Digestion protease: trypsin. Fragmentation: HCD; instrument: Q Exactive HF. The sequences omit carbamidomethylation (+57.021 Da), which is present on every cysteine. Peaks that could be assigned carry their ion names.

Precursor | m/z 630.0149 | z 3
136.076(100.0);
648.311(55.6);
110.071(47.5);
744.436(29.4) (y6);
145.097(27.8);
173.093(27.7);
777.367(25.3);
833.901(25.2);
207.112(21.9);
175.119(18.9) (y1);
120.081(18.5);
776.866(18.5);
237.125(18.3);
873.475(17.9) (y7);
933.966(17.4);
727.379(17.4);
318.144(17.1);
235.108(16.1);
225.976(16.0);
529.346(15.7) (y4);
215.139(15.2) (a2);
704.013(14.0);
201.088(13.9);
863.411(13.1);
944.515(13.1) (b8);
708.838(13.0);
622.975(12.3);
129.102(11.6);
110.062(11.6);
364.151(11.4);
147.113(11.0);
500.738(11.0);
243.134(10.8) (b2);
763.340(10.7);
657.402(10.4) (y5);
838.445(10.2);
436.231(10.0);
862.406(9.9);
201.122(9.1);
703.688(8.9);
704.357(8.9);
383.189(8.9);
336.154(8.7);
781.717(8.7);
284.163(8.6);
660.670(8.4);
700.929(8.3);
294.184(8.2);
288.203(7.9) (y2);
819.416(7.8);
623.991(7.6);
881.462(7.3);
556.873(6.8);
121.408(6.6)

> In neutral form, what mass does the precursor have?
1887.023 Da, from (m/z − 1.00728) × 3.

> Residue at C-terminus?
Residue: arginine (R).

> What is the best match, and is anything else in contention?
#1 LETWITSLAESQLQIR [90%]

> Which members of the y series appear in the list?
y1, y2, y4, y5, y6 and y7.

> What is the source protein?
SH2 domain-containing protein (F2P81_015248, A0A6A4SLA5), residues 369 to 384; the same sequence is also encoded elsewhere (other genes: 2).

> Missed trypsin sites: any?
No.